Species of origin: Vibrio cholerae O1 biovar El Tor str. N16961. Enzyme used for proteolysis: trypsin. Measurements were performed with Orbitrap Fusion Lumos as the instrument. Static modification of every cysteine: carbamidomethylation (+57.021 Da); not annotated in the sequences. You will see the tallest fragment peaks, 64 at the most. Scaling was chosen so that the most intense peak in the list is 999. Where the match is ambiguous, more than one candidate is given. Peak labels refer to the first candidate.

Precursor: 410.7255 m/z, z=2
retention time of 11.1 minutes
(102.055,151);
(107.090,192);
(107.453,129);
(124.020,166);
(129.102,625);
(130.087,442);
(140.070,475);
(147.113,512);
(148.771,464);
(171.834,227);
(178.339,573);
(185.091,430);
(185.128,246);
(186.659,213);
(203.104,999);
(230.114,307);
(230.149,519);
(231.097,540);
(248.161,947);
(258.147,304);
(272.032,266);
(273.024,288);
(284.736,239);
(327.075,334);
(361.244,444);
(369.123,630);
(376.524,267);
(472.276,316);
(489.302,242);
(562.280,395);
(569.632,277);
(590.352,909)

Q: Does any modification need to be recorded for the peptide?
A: No modification to report.

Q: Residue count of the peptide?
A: 7 amino acid residues.

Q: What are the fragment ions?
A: {"y1+": 147.113, "y2+": 248.161, "y3+": 361.244, "y4+": 489.302, "y5+": 590.352, "b2+": 231.097, "y1-H2O+": 129.102, "y1-NH3+": 130.087, "y2-H2O+": 230.149, "y4-NH3+": 472.276, "a1+": 102.055, "a2+": 203.104, "internal TQ": 230.114}

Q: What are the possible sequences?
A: ETTQLTK, very high, 99%

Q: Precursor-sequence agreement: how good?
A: Theory gives m/z 410.7242; the error is then +3.2 ppm.

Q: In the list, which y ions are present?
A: y1, y2, y3, y4 and y5.